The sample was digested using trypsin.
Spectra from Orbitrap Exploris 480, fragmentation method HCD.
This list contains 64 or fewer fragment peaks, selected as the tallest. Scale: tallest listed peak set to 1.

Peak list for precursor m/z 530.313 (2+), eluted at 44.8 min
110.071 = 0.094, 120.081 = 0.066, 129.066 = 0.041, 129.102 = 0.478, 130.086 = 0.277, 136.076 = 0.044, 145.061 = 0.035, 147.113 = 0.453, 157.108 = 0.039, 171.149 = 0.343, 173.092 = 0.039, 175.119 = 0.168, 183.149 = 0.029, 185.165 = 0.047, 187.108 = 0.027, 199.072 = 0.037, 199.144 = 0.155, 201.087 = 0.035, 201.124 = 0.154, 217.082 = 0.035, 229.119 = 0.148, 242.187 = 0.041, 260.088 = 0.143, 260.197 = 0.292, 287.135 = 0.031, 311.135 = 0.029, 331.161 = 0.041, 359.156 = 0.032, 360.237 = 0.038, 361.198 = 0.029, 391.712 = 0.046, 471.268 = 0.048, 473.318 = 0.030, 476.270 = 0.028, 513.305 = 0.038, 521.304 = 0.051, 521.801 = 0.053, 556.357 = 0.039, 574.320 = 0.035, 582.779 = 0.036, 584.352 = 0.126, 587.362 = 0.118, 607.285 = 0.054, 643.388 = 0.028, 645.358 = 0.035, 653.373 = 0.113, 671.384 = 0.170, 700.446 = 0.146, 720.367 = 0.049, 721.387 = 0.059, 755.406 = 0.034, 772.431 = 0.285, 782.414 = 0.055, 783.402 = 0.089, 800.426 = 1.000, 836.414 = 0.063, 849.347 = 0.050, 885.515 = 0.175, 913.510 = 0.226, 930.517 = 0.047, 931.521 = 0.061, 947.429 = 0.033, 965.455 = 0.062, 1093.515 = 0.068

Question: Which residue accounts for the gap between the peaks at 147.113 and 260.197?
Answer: A difference of 113.084 is observed; it matches leucine or isoleucine (L/I), residue mass 113.084.

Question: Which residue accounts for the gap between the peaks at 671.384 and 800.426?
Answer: Measured gap 129.042 versus residue mass 129.043: a match to glutamate (E).

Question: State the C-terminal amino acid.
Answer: Lysine, K.

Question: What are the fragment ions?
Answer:
mz,ion
147.11,y1
260.20,y2
476.27,y4
471.27,b4
584.35,b5
671.38,b6
800.43,b7
913.51,b8
129.10,y1-H2O
130.09,y1-NH3
242.19,y2-H2O
653.37,b6-H2O
782.41,b7-H2O
783.40,b7-NH3
391.71,b7-H2O^2
556.36,a5
643.39,a6
772.43,a7
885.52,a8
521.30,p-H2O^2
521.80,p-NH3^2
187.11,int. VS
199.07,int. SE-H2O
201.12,int. SL
217.08,int. SE

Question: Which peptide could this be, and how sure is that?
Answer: RQVSLSELK (near certain)

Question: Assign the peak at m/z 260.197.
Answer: At m/z 260.197: y2, corresponding to the last 2 residues (LK), charge 1+.